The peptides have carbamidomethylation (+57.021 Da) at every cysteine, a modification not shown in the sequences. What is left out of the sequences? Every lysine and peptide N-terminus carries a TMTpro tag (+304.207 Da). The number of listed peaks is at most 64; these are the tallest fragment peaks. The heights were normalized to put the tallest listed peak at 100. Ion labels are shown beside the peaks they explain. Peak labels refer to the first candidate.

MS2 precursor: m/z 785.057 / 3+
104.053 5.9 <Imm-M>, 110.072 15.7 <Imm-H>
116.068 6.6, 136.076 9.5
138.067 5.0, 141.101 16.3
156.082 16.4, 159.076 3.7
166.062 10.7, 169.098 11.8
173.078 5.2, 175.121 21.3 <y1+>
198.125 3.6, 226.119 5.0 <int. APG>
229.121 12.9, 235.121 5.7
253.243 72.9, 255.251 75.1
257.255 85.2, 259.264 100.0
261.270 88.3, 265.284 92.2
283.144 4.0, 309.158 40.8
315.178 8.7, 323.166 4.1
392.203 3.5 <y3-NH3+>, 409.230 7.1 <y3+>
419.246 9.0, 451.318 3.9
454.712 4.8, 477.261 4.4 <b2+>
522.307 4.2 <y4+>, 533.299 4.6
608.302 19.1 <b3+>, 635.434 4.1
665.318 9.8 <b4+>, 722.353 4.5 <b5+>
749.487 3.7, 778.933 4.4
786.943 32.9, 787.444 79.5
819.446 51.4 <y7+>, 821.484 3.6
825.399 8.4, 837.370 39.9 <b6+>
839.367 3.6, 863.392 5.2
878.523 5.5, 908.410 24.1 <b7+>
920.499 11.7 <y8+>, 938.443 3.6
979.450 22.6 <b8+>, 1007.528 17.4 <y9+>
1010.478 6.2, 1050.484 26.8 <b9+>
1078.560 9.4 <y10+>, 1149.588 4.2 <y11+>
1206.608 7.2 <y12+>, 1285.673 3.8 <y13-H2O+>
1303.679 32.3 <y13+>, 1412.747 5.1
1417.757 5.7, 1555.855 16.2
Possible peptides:
1. DGMGGDAAAPGAASTPAELPHR (0.99)
Modifications: only the fixed ones; Molecular formula: C92[13C]7H158N28[15N]2O34S; Backbone bonds with an ion: 17 of 21; Source protein: Lectin, mannose-binding, 1 (Lman1, A0A8C2LZ98); Protein positions: 31-52; Stretches of unproven order: D1-G2, P16-E18, P20-H21

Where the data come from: The sample originates from Cricetulus griseus. The sample: run type: fraction series; strain: CHO-K1 GS; material: cells; extract: tryptic peptides, high pH reversed-phase fraction; fraction: fraction 2. Peptides were produced with trypsin as the protease. MS instrument: timsTOF Pro.